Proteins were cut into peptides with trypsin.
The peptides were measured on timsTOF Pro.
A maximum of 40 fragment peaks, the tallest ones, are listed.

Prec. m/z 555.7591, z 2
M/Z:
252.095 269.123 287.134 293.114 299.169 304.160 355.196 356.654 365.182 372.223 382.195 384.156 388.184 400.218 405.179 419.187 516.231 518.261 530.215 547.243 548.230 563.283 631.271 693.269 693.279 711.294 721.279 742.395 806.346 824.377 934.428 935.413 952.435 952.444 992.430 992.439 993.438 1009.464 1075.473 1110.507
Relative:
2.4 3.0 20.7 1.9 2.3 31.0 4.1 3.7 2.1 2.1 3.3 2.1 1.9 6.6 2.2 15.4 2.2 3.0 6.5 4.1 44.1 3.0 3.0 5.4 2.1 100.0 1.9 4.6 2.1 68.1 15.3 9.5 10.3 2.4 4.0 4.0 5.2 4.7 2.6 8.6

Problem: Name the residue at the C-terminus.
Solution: R, arginine.

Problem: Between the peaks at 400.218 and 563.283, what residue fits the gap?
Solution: A difference of 163.065 is observed; it matches tyrosine (Y), residue mass 163.063.

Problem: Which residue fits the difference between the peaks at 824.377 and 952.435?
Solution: The observed gap, 128.058, agrees with the residue mass of glutamine (Q), 128.059.

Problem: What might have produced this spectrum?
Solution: TGQLYEDER
Match probability: 99%

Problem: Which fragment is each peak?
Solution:
269.123  b3-H2O
287.134  b3
293.114  int YE
299.169  int GQL
304.160  y2
372.223  a4
400.218  b4
419.187  y3
530.215  y4-H2O
547.243  prec-NH3²⁺
548.230  y4
563.283  b5
693.279  y5-H2O
711.294  y5
824.377  y6
934.428  y7-H2O
935.413  y7-NH3
952.435  y7
992.430  y8-NH3
1009.464  y8
1110.507  prec